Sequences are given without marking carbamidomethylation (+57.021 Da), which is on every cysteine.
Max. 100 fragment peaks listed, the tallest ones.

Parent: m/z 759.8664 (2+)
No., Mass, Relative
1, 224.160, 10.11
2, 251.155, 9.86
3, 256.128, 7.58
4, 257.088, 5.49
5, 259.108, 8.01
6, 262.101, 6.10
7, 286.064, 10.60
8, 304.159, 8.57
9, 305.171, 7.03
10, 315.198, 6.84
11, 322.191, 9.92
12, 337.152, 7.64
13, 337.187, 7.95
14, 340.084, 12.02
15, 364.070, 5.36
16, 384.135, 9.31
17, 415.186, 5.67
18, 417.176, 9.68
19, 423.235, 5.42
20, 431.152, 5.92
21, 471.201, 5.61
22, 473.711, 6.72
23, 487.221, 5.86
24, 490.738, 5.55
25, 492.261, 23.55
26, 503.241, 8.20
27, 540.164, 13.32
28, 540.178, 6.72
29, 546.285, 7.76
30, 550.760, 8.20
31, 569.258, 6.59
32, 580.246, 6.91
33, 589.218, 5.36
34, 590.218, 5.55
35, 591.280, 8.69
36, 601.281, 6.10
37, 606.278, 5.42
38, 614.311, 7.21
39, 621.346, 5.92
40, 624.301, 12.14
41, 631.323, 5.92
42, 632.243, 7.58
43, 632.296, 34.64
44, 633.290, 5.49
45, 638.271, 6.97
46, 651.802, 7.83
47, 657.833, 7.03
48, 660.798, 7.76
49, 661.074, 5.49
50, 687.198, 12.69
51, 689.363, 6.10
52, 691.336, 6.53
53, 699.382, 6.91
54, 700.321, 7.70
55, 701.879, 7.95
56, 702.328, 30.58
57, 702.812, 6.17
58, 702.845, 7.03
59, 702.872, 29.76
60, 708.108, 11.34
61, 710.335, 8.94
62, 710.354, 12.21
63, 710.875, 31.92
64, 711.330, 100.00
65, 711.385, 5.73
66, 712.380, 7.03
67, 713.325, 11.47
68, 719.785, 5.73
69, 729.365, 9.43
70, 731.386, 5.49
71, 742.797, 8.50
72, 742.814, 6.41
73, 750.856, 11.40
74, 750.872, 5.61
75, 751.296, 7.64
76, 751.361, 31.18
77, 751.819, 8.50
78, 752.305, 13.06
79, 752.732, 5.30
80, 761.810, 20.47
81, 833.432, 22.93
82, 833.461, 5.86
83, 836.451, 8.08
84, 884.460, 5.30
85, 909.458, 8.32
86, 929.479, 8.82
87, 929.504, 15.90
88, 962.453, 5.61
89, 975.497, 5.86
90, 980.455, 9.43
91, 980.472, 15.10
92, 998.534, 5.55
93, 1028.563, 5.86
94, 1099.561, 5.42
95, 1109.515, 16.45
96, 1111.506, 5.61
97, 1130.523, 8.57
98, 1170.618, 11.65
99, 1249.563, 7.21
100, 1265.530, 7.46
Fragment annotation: 606.28 -> y6+; 929.50 -> y9+ +PIL; 691.34 -> y13++; 322.19 -> b3+ +HLA; 423.24 -> b4+ +T; 702.33 -> y7-NH3+; 998.53 -> y10-H3PO4+; 1099.56 -> y11-H3PO4+; 1170.62 -> y12-H3PO4+; 492.26 -> b5-H3PO4+; 1111.51 -> b10-H2O+; 710.88 -> p-H3PO4++; 750.86 -> p-H2O++; 751.36 -> p-NH3++
Top candidate: HLATS(ph)PILSEGASR [probable, 85%]; alternatively something unlisted [unlikely, 15%]
PTMs: phosphorylation on S5 | Formula: C61H104N19O24P | Calculated mass: 1517.7239 Da | Bonds covered: 5 of 13 | Species: Homo sapiens | Peptide ends: one end was not made by the enzyme | Residues whose order the peaks leave open: L2-A3, P6-L8, S9-R14

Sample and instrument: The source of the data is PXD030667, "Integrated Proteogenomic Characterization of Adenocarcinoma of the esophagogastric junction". Organism: Homo sapiens. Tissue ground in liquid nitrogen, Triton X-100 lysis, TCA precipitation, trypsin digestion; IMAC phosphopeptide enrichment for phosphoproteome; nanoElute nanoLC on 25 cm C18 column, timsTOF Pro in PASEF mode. The sample was digested using trypsin.